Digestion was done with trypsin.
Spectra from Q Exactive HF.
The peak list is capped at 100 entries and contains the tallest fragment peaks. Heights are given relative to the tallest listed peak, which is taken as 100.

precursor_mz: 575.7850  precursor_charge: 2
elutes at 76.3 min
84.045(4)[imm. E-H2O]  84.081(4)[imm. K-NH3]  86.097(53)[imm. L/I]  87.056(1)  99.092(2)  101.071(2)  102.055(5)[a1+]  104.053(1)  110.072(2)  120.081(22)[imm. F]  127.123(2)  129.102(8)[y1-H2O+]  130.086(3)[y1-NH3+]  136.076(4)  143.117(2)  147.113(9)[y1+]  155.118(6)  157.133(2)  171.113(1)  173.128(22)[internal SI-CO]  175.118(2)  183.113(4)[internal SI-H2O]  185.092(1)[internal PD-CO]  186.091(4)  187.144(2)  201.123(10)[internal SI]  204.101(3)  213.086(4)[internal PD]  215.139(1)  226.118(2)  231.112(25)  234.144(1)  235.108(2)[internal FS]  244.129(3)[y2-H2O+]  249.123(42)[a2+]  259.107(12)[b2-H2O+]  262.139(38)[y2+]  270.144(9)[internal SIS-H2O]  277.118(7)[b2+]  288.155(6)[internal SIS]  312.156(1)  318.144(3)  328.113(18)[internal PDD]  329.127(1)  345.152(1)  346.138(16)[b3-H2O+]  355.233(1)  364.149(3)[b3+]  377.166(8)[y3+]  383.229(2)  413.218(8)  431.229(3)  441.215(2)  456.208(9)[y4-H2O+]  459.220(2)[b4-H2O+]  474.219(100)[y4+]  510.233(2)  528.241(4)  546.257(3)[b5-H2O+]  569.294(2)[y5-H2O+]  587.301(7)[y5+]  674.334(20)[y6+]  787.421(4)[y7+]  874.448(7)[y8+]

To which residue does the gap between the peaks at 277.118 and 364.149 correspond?
The residue mass of serine (S) is 87.032, which matches the gap of 87.031.

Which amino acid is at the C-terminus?
Lysine, K.

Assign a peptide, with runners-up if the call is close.
  EFSISIPDDK	99%

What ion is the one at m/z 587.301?
m/z 587.301 is identified as y5+, representing the last 5 residues (IPDDK), charge 1+.

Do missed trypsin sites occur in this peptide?
None present.

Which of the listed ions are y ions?
y1, y2, y3, y4, y5, y6, y7 and y8.